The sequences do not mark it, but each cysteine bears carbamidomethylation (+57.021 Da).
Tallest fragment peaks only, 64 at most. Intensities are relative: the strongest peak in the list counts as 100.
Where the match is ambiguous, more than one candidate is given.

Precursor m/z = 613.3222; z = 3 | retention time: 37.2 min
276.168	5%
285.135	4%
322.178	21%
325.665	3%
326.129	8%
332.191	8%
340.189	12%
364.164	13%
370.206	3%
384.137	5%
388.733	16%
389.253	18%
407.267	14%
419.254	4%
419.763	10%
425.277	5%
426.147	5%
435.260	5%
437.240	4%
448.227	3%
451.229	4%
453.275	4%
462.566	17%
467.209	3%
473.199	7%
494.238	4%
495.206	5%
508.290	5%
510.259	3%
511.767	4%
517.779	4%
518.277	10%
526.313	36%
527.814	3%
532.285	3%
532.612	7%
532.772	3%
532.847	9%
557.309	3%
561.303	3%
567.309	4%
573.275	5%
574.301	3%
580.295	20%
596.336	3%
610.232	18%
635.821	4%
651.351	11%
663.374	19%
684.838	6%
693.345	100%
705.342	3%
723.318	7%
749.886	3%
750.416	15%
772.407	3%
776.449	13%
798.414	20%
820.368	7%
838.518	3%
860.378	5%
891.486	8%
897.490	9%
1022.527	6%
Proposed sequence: ELPIPEHMDIHHLTR, 0.99
PTMs: none; Molecular formula: C81H128N24O23S; Calculated mass: 1836.9305 Da; Precursor mass error: +7.8 ppm; Intensity explained: 64%; Bonds covered: 11 of 14; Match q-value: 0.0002; From protein: ABC transporter domain-containing protein (LOC123410911, A0A8I6YFF4); Residues: 117-131; Order taken from the database: E1-L2, P5-E6, T14-R15
Peaks accounted for:
  276.168 y2
  322.178 b3-H2O
  332.191 y5++
  340.189 b3
  364.164 internal PEH
  384.137 internal HMD
  388.733 y6++
  389.253 y3
  425.277 a4
  435.260 b4-H2O
  437.240 y7-H2O++
  453.275 b4
  495.206 internal PEHM
  511.767 y8++
  526.313 y4
  532.612 y13+++
  574.301 internal PIPEH
  580.295 y9++
  610.232 internal PEHMD
  663.374 y5
  684.838 y11-NH3++
  693.345 y11++
  705.342 internal PIPEHM
  723.318 internal PEHMDI
  749.886 y12++
  798.414 y13++
  891.486 y7
  1022.527 y8

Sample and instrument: In terms of species, the sample is from Hordeum vulgare. Conditions of this sample: strain: Morex. The digest was prepared with trypsin. Source instrument: maXis.